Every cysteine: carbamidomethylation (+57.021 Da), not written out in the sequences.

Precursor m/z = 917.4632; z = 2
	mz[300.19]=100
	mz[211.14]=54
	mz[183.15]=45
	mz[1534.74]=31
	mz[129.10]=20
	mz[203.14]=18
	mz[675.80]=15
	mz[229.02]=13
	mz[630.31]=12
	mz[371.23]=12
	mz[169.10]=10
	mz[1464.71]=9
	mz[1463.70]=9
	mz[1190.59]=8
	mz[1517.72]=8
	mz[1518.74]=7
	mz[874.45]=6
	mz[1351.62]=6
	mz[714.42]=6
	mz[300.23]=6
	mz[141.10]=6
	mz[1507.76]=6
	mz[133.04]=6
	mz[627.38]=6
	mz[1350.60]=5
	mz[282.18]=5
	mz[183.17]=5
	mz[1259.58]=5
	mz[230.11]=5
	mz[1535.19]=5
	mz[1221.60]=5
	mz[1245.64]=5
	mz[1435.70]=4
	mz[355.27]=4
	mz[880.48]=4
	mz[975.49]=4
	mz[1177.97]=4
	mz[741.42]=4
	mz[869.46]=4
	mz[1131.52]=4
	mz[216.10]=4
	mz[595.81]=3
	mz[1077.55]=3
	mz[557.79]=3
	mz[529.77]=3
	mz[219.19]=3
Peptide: KIISNASCTTNCLAPLA, very high
PTMs: only the fixed ones | Molecular formula: C76H132N22O26S2 | Intensity explained: 75% | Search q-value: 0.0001 | Source protein: Glyceraldehyde-3-phosphate dehydrogenase (GAPDH, P04406) | Protein's organism: Homo sapiens
Interpreted peaks: 203.14 (y2 +LA), 300.19 (y3 +P), 371.23 (y4 +A), 355.27 (b3 +KII), 627.38 (b6 +SNA), 714.42 (b7 +S), 874.45 (b8 +C), 975.49 (b9 +T), 1190.59 (b11 +TN), 595.81 (b11^2), 1350.60 (b12 +C), 675.80 (b12^2), 1463.70 (b13 +L), 1534.74 (b14 +A), 282.18 (y3-H2O), 529.77 (b10-H2O^2), 1517.72 (b14-NH3), 1435.70 (a13), 141.10 (int. AP-CO), 169.10 (int. AP), 183.15 (int. PL-CO), 211.14 (int. PL), 216.10 (int. TN), 133.04 (immonium C(cam)), 1464.71 (b13+i)

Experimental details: organism=Homo sapiens. The digesting enzyme was Lys-N. Which instrument and fragmentation? Orbitrap Eclipse and HCD.